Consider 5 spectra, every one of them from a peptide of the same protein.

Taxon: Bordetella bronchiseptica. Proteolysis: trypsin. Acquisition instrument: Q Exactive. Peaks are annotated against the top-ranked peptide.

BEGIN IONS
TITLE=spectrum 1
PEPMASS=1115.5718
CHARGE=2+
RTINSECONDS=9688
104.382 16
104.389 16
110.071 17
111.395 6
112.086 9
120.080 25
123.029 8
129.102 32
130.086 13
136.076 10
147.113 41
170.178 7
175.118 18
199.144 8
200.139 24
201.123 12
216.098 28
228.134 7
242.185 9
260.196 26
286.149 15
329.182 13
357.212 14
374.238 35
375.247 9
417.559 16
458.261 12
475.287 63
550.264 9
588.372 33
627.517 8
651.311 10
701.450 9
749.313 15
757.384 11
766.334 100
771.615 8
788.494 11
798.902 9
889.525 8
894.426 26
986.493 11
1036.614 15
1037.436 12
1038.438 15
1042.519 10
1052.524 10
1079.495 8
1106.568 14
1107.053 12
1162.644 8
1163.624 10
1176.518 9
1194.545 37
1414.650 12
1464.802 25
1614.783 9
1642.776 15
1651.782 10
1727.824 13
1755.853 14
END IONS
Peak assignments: 112.086 imm. R-NH3, 120.080 imm. F, 129.102 y1-H2O, 130.086 y1-NH3, 136.076 imm. Y, 147.113 y1, 200.139 int KA, 201.123 int SI, 216.098 int TN, 228.134 int NI, 242.185 y2-H2O, 260.196 y2, 286.149 b2, 329.182 int LTN, 357.212 y3-NH3, 374.238 y3, 458.261 y4-NH3, 475.287 y4, 550.264 b4, 588.372 y5, 651.311 b5, 701.450 y6, 749.313 b6-NH3, 766.334 b6, 788.494 y7, 889.525 y8, 894.426 b7, 1036.614 y9, 1042.519 b18++, 1079.495 b9, 1106.568 precursor-H2O++, 1107.053 precursor-NH3++, 1176.518 b10-H2O, 1194.545 b10, 1464.802 y13, 1614.783 a14, 1642.776 b14, 1755.853 b15
Top hit: REYTTDKANDFTSILTNIK 99%

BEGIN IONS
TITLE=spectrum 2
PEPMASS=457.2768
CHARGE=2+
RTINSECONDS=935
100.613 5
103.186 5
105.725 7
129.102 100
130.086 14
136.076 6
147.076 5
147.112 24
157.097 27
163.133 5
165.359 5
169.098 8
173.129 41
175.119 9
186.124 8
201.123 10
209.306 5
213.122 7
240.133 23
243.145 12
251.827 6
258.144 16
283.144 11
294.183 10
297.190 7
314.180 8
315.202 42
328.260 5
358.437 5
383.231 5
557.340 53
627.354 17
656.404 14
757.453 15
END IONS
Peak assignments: 129.102 a2, 130.086 y1-NH3, 147.112 y1, 157.097 b2, 169.098 int PA, 186.124 int GK, 201.123 y2-NH3, 240.133 b3-H2O, 243.145 int GGK, 258.144 b3, 297.190 y3-H2O, 315.202 y3, 557.340 y6, 656.404 y7, 757.453 y8
Top hit: GVTVGGKPAK 99%

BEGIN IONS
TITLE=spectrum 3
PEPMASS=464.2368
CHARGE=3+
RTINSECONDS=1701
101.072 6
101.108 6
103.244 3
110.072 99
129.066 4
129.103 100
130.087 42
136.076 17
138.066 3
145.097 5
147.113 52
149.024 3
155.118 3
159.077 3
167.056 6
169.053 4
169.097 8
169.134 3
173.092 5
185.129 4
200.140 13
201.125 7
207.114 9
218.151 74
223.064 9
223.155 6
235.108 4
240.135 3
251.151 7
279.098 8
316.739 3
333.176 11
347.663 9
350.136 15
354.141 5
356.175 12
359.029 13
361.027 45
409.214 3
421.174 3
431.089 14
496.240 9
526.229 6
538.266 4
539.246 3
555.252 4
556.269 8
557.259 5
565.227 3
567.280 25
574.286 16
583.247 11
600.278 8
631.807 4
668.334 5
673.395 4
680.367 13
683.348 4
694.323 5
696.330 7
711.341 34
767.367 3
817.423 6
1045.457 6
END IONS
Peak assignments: 101.072 int GA-CO, 101.108 a1, 110.072 imm. H, 129.066 int GA, 129.103 y1-H2O, 130.087 y1-NH3, 136.076 imm. Y, 145.097 int AT-CO, 147.113 y1, 169.097 b2-NH3, 173.092 int AT, 185.129 int IA, 200.140 y2-H2O, 201.125 y2-NH3, 207.114 int AY-CO, 218.151 y2, 223.155 int HI-CO, 235.108 int AY, 240.135 b3-NH3, 251.151 int HI, 279.098 int YD, 333.176 y3, 347.663 b7-NH3++, 350.136 int AYD, 354.141 int SEH, 356.175 b7++, 409.214 y7++, 421.174 int AYDA, 496.240 y4, 556.269 b6-H2O, 557.259 b6-NH3, 567.280 y5, 574.286 b6, 631.807 y12++, 680.367 y6, 683.348 a7, 694.323 b7-NH3, 711.341 b7, 817.423 y7
Top hit: KGATSEHIAYDAK 99%

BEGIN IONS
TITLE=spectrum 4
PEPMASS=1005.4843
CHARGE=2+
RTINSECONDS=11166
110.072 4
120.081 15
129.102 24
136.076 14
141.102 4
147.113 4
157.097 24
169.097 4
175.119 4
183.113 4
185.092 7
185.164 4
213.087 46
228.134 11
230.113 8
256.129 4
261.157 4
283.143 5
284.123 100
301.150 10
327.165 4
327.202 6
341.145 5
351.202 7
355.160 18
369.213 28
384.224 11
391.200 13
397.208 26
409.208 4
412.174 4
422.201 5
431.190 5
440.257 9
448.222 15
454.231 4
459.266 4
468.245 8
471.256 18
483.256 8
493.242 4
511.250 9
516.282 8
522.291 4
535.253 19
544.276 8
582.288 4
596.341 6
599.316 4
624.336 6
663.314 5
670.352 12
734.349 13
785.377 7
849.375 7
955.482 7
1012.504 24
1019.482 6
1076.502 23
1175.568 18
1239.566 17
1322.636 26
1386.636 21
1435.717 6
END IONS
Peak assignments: 120.081 imm. F, 129.102 a2, 136.076 imm. Y, 147.113 y1, 157.097 b2, 228.134 b3, 284.123 int APD, 327.202 y3-CH4SO, 355.160 int APDA, 384.224 y4-CH4SO, 391.200 y3, 397.208 int PDAI, 422.201 b5-H2O, 431.190 y4-NH3, 448.222 y4, 471.256 y5-CH4SO, 483.256 a6, 493.242 b6-H2O, 511.250 b6, 535.253 y5, 544.276 int PDAIF, 596.341 a7, 599.316 y6-CH4SO, 624.336 b7, 663.314 y6, 670.352 y7-CH4SO, 734.349 y7, 785.377 y8-CH4SO, 849.375 y8, 955.482 y10-CH4SO, 1012.504 y11-CH4SO, 1019.482 y10, 1076.502 y11, 1175.568 y12-CH4SO, 1239.566 y12, 1322.636 y13-CH4SO, 1386.636 y13, 1435.717 y14-CH4SO
Top hit: GVAPDAIFYGGLDAQSGPM[+15.9949]K 99%

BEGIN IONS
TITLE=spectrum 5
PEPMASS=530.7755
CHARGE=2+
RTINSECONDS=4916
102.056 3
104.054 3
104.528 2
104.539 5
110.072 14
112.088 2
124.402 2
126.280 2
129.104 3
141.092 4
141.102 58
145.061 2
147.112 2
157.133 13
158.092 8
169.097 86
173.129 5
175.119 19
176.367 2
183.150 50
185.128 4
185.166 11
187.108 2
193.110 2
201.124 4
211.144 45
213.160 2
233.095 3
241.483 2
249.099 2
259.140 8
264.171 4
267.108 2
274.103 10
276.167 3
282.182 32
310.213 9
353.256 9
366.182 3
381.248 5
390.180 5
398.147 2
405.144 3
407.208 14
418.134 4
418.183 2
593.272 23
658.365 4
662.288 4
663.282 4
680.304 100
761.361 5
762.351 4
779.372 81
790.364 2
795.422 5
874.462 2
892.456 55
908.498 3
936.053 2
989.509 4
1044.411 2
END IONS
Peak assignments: 102.056 imm. E, 104.054 imm. M, 112.088 imm. R-NH3, 141.102 a2, 145.061 int SG, 158.092 y1-NH3, 169.097 b2, 175.119 y1, 183.150 int PL-CO, 185.166 int LV-CO, 187.108 int VS, 211.144 int PL, 213.160 int LV, 233.095 int MT, 259.140 y2-NH3, 264.171 b3-H2O, 274.103 int SGE, 276.167 y2, 282.182 b3, 310.213 int PLV, 353.256 a4, 381.248 b4, 390.180 y3-NH3, 405.144 int SGEM, 407.208 y3, 593.272 y5, 662.288 y6-H2O, 663.282 y6-NH3, 680.304 y6, 761.361 y7-H2O, 762.351 y7-NH3, 779.372 y7, 892.456 y8, 989.509 y9
Top hit: APLVSGEMTR 99%

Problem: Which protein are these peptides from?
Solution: Receptor family ligand-binding protein (L490_1822, A0ABR4RCL6).

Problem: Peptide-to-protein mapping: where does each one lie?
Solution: GVTVGGKPAK (94-103), REYTTDKANDFTSILTNIK (231-249), GVAPDAIFYGGLDAQSGPMK (250-269), APLVSGEMTR (279-288), KGATSEHIAYDAK (372-384).

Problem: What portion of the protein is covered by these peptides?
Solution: 72/413 residues (17%).